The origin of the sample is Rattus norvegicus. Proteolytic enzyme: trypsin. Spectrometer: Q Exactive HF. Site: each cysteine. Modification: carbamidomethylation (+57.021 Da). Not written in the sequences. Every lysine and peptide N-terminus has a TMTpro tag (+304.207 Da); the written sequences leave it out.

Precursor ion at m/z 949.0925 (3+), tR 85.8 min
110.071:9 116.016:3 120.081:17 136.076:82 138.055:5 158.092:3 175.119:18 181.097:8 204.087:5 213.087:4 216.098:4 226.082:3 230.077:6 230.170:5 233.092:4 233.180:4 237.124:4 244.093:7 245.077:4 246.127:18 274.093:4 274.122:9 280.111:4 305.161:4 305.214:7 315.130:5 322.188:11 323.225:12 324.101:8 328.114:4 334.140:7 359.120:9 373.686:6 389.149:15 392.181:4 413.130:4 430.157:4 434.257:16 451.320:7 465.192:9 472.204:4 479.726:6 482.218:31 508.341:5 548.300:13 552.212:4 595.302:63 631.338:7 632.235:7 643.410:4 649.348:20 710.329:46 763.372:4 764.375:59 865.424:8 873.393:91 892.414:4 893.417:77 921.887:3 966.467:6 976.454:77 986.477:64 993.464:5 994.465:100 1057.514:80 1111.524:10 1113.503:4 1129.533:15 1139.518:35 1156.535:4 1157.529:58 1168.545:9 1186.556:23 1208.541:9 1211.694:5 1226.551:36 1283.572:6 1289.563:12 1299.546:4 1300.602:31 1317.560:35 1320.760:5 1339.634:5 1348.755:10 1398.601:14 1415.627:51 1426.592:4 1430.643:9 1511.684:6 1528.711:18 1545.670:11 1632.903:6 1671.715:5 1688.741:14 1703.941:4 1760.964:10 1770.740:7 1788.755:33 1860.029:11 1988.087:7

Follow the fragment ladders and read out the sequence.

Neutral precursor mass: 2844.256 Da, from m/z 949.0925 at charge 3+.

Here is the y series, read from the C-terminus and starting from water plus a proton (19.018):
y1 175.119: +156.101 = R
y2 322.188: +147.069 = F
y3 482.218: +160.030 = C(+57.02)
y4 595.302: +113.084 = L/I
y5 710.329: +115.027 = D
y6 873.393: +163.064 = Y
y7 986.477: +113.084 = L/I
y8 1057.514: +71.037 = A
y9 1186.556: +129.042 = E
y10 1300.602: +114.046 = N
y11 1415.627: +115.025 = D
y12 1528.711: +113.084 = L/I
y13 1688.741: +160.030 = C(+57.02)
From the last y ion to the whole peptide (MH+): 1156.52 = an unassigned stretch

b ions: N-terminus first, starting mass one proton (1.007):
b1 434.257: +433.250 = E with the terminal +304.21
b2 548.300: +114.043 = N
b3 649.348: +101.048 = T
b4 764.375: +115.027 = D
b5 893.417: +129.042 = E
b6 994.465: +101.048 = T
b7 1157.529: +163.064 = Y
b8 1317.560: +160.031 = C(+57.02)
b9 1430.643: +113.083 = L/I
b10 1545.670: +115.027 = D
b12 1788.755: +243.085 = tentatively D + Q, or E + N, or G + W, order unknown

The sequence assigned to this spectrum is ENTDETYCIDNEALYDICFR, and its computed mass is 2844.254 Da. These steps cannot tell L from I.

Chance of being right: 0.99
Peaks accounted for: 120.08 Imm-F | 136.08 Imm-Y | 158.09 y1-NH3+ | 175.12 y1+ | 216.10 internal NT | 226.08 internal NE-H2O | 230.08 internal DN | 244.09 internal NE | 245.08 internal DE | 246.13 internal CI-CO | 274.12 internal CI | 305.16 y2-NH3+ | 305.21 tag ion | 315.13 internal NEA | 322.19 y2+ | 324.10 internal YC | 359.12 internal DNE | 389.15 internal CID | 392.18 internal LYD | 430.16 internal DNEA | 434.26 b1+ | 465.19 y3-NH3+ | 472.20 internal IDNE | 482.22 y3+ | 548.30 b2+ | 552.21 internal YCID | 595.30 y4+ | 631.34 b3-H2O+ | 649.35 b3+ | 710.33 y5+ | 764.38 b4+ | 865.42 a5+ | 873.39 y6+ | 893.42 b5+ | 966.47 a6+ | 976.45 b6-H2O+ | 986.48 y7+ | 994.47 b6+ | 1057.51 y8+ | 1129.53 a7+ | 1139.52 b7-H2O+ | 1157.53 b7+ | 1168.55 y9-H2O+ | 1186.56 y9+ | 1283.57 y10-NH3+ | 1289.56 a8+ | 1299.55 b8-H2O+ | 1300.60 y10+ | 1317.56 b8+ | 1398.60 y11-NH3+ | 1415.63 y11+ | 1430.64 b9+ | 1511.68 y12-NH3+ | 1528.71 y12+ | 1545.67 b10+ | 1671.72 y13-NH3+ | 1688.74 y13+ | 1770.74 b12-H2O+ | 1788.76 b12+